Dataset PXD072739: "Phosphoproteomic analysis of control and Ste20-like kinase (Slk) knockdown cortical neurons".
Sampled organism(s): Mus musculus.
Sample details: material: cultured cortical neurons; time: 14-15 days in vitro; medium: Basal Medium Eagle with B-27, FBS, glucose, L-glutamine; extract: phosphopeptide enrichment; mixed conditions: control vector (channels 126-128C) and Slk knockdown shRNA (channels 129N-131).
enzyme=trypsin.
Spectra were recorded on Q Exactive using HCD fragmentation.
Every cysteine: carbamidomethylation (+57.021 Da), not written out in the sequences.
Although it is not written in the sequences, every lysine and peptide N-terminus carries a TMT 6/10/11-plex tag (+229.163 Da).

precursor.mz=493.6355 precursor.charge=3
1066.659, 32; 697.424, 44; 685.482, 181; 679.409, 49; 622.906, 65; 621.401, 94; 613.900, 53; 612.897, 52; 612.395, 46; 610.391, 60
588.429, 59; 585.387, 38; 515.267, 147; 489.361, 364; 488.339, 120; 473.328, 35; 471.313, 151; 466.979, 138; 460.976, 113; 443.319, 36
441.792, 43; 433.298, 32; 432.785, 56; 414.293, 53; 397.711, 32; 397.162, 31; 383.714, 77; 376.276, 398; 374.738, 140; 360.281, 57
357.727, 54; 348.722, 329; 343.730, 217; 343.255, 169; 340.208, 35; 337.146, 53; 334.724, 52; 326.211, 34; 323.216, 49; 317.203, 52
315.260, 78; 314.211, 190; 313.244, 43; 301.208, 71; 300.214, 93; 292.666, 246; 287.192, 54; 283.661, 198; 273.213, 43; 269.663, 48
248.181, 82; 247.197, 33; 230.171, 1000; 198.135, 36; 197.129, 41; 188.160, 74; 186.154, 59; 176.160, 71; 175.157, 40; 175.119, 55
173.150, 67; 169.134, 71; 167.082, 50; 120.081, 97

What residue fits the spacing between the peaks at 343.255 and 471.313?
Subtraction gives 128.058, which matches the residue mass of glutamine (Q) (128.059).

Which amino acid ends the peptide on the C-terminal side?
Lysine, K.

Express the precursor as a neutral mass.
In daltons, 1477.885, from (m/z − 1.00728) × 3.

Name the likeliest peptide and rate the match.
1) LQRS(ph)PVLK, confident

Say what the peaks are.
230.171 tag ion, 314.211 b3^2+, 315.260 a1, 343.255 b1, 348.722 b4-H3PO4^2+, 376.276 y1, 397.711 b4^2+, 443.319 a2, 460.976 precursor-H3PO4^3+, 471.313 b2, 489.361 y2, 588.429 y3, 610.391 b3-NH3, 685.482 y4

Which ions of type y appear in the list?
y1, y2, y3 and y4.

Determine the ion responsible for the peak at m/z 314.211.
The signal at m/z 314.211 is annotated b3^2+: the first 3 residues (LQR), charge 2+.